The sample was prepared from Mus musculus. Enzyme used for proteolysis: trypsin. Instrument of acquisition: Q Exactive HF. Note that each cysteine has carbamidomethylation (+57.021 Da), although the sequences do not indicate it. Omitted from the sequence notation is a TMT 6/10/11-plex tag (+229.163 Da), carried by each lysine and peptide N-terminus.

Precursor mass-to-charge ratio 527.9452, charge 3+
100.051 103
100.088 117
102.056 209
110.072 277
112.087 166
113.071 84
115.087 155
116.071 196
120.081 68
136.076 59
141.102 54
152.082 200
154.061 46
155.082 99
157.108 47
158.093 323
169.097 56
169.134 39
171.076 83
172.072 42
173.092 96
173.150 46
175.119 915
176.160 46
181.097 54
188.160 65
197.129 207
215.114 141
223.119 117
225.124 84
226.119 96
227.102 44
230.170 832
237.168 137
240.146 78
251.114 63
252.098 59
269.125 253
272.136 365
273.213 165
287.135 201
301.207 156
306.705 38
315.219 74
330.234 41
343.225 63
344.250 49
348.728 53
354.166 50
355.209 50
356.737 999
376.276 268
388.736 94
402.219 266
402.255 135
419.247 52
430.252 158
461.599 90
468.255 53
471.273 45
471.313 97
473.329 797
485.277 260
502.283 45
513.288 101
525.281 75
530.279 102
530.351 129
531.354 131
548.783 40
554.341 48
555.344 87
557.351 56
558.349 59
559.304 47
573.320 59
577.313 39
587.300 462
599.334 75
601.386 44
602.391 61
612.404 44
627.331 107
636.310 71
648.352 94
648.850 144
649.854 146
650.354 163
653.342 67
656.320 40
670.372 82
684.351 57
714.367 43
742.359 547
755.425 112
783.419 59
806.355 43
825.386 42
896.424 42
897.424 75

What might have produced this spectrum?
{"AEM(ox)NDM(ox)RPK": "99%"}

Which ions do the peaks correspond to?
Imm-E at 102.06 | Imm-R-NH3 at 112.09 | intact tag at 230.17 | y2++ at 237.17 | a1 at 273.21 | b1 at 301.21 | y3-NH3++ at 306.71 | y3++ at 315.22 | y4-CH4SO++ at 356.74 | y1 at 376.28 | y4++ at 388.74 | a2 at 402.26 | b2 at 430.25 | y2 at 473.33 | b3-CH4SO at 513.29 | y3-NH3 at 612.40 | b4-CH4SO at 627.33 | b5-CH4SO at 742.36 | b5 at 806.36

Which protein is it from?
Dystrophin (Dmd, P11531), residues 1724 to 1732.

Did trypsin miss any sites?
There are none.